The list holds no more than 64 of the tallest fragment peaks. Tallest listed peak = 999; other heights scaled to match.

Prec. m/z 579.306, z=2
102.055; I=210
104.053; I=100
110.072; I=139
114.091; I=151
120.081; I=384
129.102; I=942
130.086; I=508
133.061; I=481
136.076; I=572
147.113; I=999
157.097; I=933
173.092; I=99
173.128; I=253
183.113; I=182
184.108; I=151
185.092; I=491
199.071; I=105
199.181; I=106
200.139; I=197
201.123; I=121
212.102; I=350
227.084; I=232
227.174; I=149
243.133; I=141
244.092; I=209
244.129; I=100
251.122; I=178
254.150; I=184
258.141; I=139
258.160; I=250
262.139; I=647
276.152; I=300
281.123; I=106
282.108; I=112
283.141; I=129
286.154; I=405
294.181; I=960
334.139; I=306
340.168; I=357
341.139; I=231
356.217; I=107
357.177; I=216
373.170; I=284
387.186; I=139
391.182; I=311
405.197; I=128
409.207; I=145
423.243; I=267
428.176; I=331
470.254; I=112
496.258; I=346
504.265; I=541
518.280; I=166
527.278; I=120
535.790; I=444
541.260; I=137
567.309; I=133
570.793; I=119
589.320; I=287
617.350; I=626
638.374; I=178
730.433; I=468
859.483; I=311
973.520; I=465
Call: SPNEILLEDK 0.99
Modified residues: none; Molecular formula: C50H84N12O19; Share of listed intensity explained: 57%; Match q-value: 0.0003
What each peak is:
102.06: immonium E
129.10: y1-H2O
130.09: y1-NH3
147.11: y1
157.10: a2
184.11: int. PN-CO
185.09: b2
199.18: int. IL-CO
212.10: int. PN
227.17: int. IL
243.13: int. EI
244.09: int. NE
244.13: y2-H2O
262.14: y2
281.12: b3-H2O
282.11: b3-NH3
356.22: int. EIL
357.18: int. NEI
373.17: y3-H2O
391.18: y3
428.18: b4
504.27: y4
527.28: y9-NH3++
535.79: y9++
541.26: b5
567.31: int. PNEIL
570.79: p-NH3++
617.35: y5
730.43: y6
859.48: y7
973.52: y8

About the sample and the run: Proteins were cut into peptides with trypsin. Acquired on Q Exactive HF with HCD.